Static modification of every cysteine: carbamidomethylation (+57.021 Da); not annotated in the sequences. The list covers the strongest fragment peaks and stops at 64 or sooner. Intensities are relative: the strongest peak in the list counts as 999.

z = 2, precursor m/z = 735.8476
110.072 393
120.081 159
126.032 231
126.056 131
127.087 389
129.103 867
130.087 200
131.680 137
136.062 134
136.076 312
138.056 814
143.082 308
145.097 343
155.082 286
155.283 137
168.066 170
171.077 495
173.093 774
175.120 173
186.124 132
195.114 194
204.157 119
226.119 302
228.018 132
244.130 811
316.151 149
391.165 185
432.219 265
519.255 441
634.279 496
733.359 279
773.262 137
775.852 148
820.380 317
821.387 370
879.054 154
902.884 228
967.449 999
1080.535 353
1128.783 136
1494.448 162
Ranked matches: {"TAAM[Oxidation]LFSVDSGNNK": 0.99}
Mods: oxidation on M4; Molecular formula: C61H99N17O23S; Monoisotopic mass: 1469.6820 Da; Protein match: Alanine--tRNA ligase (A0A913XWS2); Location: 884-897; Precursor neutral mass: 1469.681 Da
Ion assignments: immonium F (120.081), y1-H2O (129.103), y1-NH3 (130.087), int AA (143.082), a2 (145.097), b2-H2O (155.082), b2 (173.093), b3-H2O (226.119), b3 (244.130), b4 (391.165), y4 (432.219), y5 (519.255), y6 (634.279), y7 (733.359), y8 (820.380), y9 (967.449), y10 (1080.535)

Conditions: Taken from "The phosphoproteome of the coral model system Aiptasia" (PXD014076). Organism of origin: Exaiptasia diaphana. The sample: material: whole anemones; extract: TiO2 phosphopeptide enrichment after high pH fractionation. Peptides were produced with trypsin as the protease. Fragment peaks have been charge-reduced to 1+ wherever their charge could be determined.